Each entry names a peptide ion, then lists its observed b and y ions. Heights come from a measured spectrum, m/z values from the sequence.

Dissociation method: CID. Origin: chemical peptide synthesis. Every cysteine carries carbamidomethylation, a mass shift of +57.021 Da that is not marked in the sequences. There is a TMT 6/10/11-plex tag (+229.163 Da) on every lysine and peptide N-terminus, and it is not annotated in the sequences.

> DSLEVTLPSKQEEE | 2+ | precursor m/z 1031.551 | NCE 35
345.197 7 b1
432.229 8 b2
545.313 10 b3
674.356 39 b4
764.953 4 b10^2
773.424 29 b5
828.982 12 b11^2
874.472 30 b6
891.462 4 y5
893.504 22 b12^2
958.025 31 b13^2
978.494 5 y6
987.556 29 b7
1075.547 100 y7
1084.609 1 b8
1171.641 2 b9
1188.631 19 y8
1289.679 29 y9
1388.747 17 y10
1517.790 7 y11
1630.874 2 y12
1717.906 7 y13

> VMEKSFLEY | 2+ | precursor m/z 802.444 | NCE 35
329.239 12 b1
460.279 7 b2
473.793 13 b4^2
508.287 2 y6^2
517.309 21 b5^2
589.322 13 b3
590.844 49 b6^2
647.386 53 b7^2
711.907 100 b8^2
946.580 3 b4
1015.566 14 y6
1033.612 2 b5
1144.609 6 y7
1180.680 3 b6
1275.649 19 y8
1293.764 2 b7

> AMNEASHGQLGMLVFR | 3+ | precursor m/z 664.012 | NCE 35
301.207 3 b1
322.187 7 y2
421.256 7 y3
432.248 3 b2
485.734 23 b7^2
514.245 39 b8^2
534.340 9 y4
546.291 7 b3
578.274 100 b9^2
579.316 71 y10^2
622.832 13 y11^2
634.816 52 b10^2
675.333 25 b4
722.402 64 y6
728.847 21 b12^2
746.370 29 b5
779.893 1 y14^2
785.389 21 b13^2
833.402 53 b6
834.924 42 b14^2
835.486 61 y7
845.414 3 y15^2
908.458 6 b15^2
963.544 18 y8
970.461 4 b7
1020.566 53 y9
1027.483 2 b8
1157.625 2 y10
1244.657 1 y11

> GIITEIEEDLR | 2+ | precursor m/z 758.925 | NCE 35
287.192 8 b1
288.203 72 y2
400.276 16 b2
403.230 5 y3
513.360 14 b3
532.273 9 y4
614.407 8 b4
615.832 2 y10^2
661.315 3 y5
743.450 17 b5
774.399 14 y6
856.534 21 b6
903.442 4 y7
985.577 24 b7
1004.490 14 y8
1114.619 13 b8
1117.573 16 y9
1229.646 100 b9
1230.658 74 y10
1342.730 6 b10